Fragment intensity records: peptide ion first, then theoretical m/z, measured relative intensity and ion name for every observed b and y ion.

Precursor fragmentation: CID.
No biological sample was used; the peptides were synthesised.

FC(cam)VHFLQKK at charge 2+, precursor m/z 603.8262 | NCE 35
272.620	2	b4^2+
275.208	10	y2
308.106	45	b2
346.155	1	b5^2+
400.742	11	y6^2+
402.697	1	b6^2+
403.266	10	y3
407.175	13	b3
450.277	21	y7^2+
466.726	2	b7^2+
516.350	41	y4
530.773	53	b8^2+
544.234	32	b4
663.419	61	y5
691.302	31	b5
800.478	100	y6
804.386	41	b6
899.546	81	y7
932.445	69	b7
1059.577	4	y8
1060.540	54	b8

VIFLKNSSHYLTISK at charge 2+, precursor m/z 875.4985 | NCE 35
347.229	5	y3
360.228	29	b3
431.245	2	y7^2+
445.261	9	b8^2+
448.277	17	y4
473.312	15	b4
513.790	3	b9^2+
518.277	3	y9^2+
561.361	13	y5
575.299	2	y10^2+
595.322	6	b10^2+
601.407	5	b5
639.346	14	y11^2+
651.864	9	b11^2+
695.888	35	y12^2+
702.388	17	b12^2+
715.450	16	b6
724.424	18	y6
758.930	10	b13^2+
769.422	80	y13^2+
802.482	32	b7
825.964	15	y14^2+
861.483	24	y7
889.514	6	b8
948.515	23	y8
1026.573	12	b9
1035.547	38	y9
1149.590	100	y10
1189.636	14	b10
1277.685	38	y11
1302.720	24	b11
1390.769	8	y12
1403.768	15	b12
1516.852	16	b13
1537.837	5	y13
1603.884	3	b14

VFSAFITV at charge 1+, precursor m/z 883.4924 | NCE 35
332.218	3	y3
405.213	4	b4
479.286	6	y4
550.324	2	y5
552.282	24	b5
637.356	19	y6
665.366	100	b6
766.413	35	b7
784.424	4	y7

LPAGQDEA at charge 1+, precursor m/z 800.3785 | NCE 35
282.181	7	b3
334.124	7	y3
339.203	5	b4
462.183	6	y4
467.261	29	b5
519.205	16	y5
582.288	86	b6
590.242	11	y6
687.294	100	y7
711.331	59	b7

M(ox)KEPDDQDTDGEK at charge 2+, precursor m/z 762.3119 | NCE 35
276.155	14	y2
333.177	15	y3
405.180	32	b3
448.204	4	y4
549.251	11	y5
560.225	1	y10^2+
617.260	13	b5
664.278	12	y6
689.259	12	b12^2+
732.287	39	b6
792.337	9	y7
860.345	1	b7
907.364	19	y8
975.372	6	b8
1022.391	7	y9
1076.420	1	b9
1119.444	100	y10
1191.447	15	b10
1248.486	12	y11
1376.581	2	y12
1377.511	4	b12

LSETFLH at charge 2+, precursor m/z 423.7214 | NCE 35
156.077	6	y1
201.123	44	b2
269.161	4	y2
323.663	5	y5^2+
330.166	4	b3
367.179	4	y6^2+
416.229	12	y3
431.214	2	b4
517.277	27	y4
578.282	17	b5
646.320	100	y5
691.366	2	b6
733.352	35	y6

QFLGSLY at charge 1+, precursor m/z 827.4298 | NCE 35
276.134	3	b2
295.165	4	y2
389.218	16	b3
439.219	2	y4
446.240	4	b4
533.272	24	b5
552.303	36	y5
646.356	100	b6
699.371	3	y6

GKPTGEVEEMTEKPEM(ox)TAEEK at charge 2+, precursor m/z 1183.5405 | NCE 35
384.224	4	b4
476.235	2	y4
570.288	3	b6
577.283	3	y5
669.357	5	b7
724.318	10	y6
784.845	2	y13^2+
798.399	16	b8
927.442	15	b9
950.414	69	y8
981.445	2	b18^2+
991.932	6	y17^2+
1045.966	24	b19^2+
1058.482	66	b10
1078.509	40	y9
1090.982	100	y19^2+
1110.488	42	b20^2+
1155.030	2	y20^2+
1159.530	15	b11
1207.551	5	y10
1288.573	52	b12
1308.599	37	y11
1416.667	74	b13
1439.639	20	y12
1513.720	2	b14
1568.682	16	y13
1642.763	11	b15
1697.724	18	y14
1789.798	4	b16
1796.793	4	y15
1890.846	1	b17
1961.883	5	b18

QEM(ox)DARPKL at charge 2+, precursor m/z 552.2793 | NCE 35
258.108	7	b2
260.197	2	y2
292.698	4	y5^2+
357.250	33	y3
405.144	2	b3
423.729	16	y7^2+
486.732	42	b8^2+
488.250	11	y8^2+
513.351	22	y4
520.171	100	b4
584.388	82	y5
591.208	2	b5
699.415	16	y6
747.309	20	b6
846.450	22	y7

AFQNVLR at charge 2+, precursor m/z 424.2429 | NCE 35
175.119	20	y1
219.113	33	b2
288.203	26	y2
315.190	31	y5^2+
347.171	15	b3
387.271	11	y3
388.724	36	y6^2+
461.214	5	b4
501.314	52	y4
560.283	12	b5
629.373	100	y5
673.367	11	b6
776.441	2	y6

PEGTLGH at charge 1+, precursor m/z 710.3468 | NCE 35
213.098	16	y2
227.103	80	b2
284.124	40	b3
326.182	24	y3
385.172	16	b4
427.230	40	y4
484.251	100	y5
498.256	32	b5
555.277	84	b6
613.294	12	y6

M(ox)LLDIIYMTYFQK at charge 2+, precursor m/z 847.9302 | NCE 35
261.127	6	b2
275.171	2	y2
374.211	20	b3
422.240	19	y3
489.238	32	b4
490.731	7	y7^2+
585.303	62	y4
602.322	48	b5
603.815	13	y9^2+
686.351	49	y5
715.406	48	b6
717.870	2	y11^2+
774.413	2	y12^2+
817.391	50	y6
878.469	22	b7
980.455	100	y7
1009.510	22	b8
1093.539	85	y8
1110.557	27	b9
1206.623	19	y9
1273.621	8	b10
1321.650	33	y10
1420.689	5	b11
1434.734	14	y11
1548.748	8	b12

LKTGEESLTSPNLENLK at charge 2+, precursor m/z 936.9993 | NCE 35
343.234	2	b3
374.240	7	y3
457.751	1	y8^2+
503.282	7	y4
508.275	2	y9^2+
523.772	1	b10^2+
529.298	5	b5
608.333	2	y11^2+
616.366	6	y5
629.320	2	b12^2+
658.341	16	b6
672.854	2	y12^2+
685.862	2	b13^2+
730.409	9	y6
737.375	2	y13^2+
745.373	11	b7
750.383	3	b14^2+
765.886	2	y14^2+
807.404	10	b15^2+
816.410	4	y15^2+
827.462	76	y7
858.457	35	b8
863.947	17	b16^2+
880.457	16	y16^2+
914.494	100	y8
959.504	28	b9
1015.542	80	y9
1046.536	41	b10
1128.626	26	y10
1143.589	2	b11
1215.658	47	y11
1257.632	5	b12
1344.701	25	y12
1370.716	11	b13
1473.743	4	y13
1499.759	13	b14
1530.765	18	y14
1613.802	11	b15
1631.812	33	y15
1726.886	5	b16